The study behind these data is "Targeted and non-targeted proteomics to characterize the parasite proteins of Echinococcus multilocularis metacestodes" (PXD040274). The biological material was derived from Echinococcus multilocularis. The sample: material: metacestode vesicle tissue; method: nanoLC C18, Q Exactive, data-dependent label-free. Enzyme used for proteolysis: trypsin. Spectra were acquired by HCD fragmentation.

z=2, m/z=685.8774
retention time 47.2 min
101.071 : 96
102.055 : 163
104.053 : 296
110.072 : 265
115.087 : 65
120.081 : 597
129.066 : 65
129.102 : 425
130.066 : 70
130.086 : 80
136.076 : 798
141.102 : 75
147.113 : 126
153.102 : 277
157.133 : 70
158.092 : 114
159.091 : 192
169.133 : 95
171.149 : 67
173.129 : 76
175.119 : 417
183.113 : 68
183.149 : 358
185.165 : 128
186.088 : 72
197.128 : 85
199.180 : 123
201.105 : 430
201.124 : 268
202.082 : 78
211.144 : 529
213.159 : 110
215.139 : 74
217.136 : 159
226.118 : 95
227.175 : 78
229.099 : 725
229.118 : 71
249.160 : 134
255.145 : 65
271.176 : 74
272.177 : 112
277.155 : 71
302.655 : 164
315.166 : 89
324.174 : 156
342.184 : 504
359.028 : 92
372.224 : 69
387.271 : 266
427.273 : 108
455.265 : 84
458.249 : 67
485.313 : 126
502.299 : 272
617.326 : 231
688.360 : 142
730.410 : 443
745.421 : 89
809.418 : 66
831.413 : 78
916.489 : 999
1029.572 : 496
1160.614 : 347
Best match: LPMIWIDDVIR
Confidence: very high
Mods: none
Mass error: -1.9 ppm
Explained intensity: 58%
Backbone bonds with an ion: 8 of 10
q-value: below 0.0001
Neutral mass: 1369.740 Da
Order not fixed by the main ion series: L1-P2, V9-I10
Fragment matches:
104.05 → imm(M)
158.09 → y1-NH3
159.09 → imm(W)
175.12 → y1
183.15 → a2
185.17 → internal VI-CO
201.11 → internal PM-CO
201.12 → internal ID-CO
211.14 → b2
213.16 → internal VI
229.10 → internal PM
229.12 → internal ID
271.18 → y2-NH3
324.17 → b3-H2O
342.18 → b3
387.27 → y3
427.27 → a4
455.27 → b4
502.30 → y4
617.33 → y5
730.41 → y6
916.49 → y7
1029.57 → y8
1160.61 → y9